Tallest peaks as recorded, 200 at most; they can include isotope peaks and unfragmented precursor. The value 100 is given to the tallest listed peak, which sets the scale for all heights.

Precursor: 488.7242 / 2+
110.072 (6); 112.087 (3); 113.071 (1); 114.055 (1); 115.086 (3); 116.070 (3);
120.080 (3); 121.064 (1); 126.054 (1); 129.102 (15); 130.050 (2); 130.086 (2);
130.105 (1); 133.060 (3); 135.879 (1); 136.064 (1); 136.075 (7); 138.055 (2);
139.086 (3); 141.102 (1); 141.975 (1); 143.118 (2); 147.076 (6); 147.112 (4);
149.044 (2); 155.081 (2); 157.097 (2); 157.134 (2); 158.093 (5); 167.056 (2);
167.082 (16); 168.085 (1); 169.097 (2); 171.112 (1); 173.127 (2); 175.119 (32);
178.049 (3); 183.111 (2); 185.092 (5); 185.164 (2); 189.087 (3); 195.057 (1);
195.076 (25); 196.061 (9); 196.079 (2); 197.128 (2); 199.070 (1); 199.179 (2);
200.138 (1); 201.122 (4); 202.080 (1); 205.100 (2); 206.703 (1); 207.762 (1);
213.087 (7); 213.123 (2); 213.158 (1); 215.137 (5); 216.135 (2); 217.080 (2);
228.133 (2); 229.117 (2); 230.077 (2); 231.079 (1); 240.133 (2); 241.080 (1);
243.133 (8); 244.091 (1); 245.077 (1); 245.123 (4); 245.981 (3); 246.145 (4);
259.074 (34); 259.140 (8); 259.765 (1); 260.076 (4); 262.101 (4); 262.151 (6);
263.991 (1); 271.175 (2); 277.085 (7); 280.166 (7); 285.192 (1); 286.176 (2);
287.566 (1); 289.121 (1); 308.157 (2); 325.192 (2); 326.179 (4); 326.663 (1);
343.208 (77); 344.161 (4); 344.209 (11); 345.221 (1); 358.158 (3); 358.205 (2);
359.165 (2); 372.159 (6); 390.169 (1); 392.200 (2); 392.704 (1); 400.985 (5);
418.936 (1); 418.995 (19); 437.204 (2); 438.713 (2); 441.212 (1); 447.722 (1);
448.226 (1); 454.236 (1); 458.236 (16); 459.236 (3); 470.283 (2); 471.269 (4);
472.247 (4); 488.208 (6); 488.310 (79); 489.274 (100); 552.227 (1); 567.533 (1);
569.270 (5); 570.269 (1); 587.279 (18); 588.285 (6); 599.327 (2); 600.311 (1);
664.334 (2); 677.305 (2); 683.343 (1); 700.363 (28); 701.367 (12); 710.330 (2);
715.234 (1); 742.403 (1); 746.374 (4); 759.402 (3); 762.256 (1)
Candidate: EM[Oxidation]LEDPAR (0.99)
Molecular formula: C39H65N11O16S; Calculated mass: 975.4331 Da; Bonds covered: 5 of 7; Observed mass: 975.434 Da; Order taken from the database: E1-M2, P6-A7
Fragment ions: R-NH3 immonium (112.087); PA-CO internal (141.102); y1-NH3 (158.093); PA internal (169.097); y1 (175.119); b2-CH4SO (213.087); LE-CO internal (215.137); ED-CO internal (217.080); LE internal (243.133); ED internal (245.077); b2-H2O (259.074); b2-H2O isotope (260.076); b2 (277.085); y3-NH3 (326.179); y3 (343.208); y3 isotope (344.209); LED internal (358.158); b3-H2O (372.159); b3 (390.169); y4-NH3 (441.212); y4 (458.236); y4 isotope (459.236); y5-H2O (569.270); y5-H2O isotope (570.269); y5 (587.279); y5 isotope (588.285); y6 (700.363); y6 isotope (701.367)

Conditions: Protein digestion was performed with trypsin. Instrument: Q Exactive (fragmentation by HCD).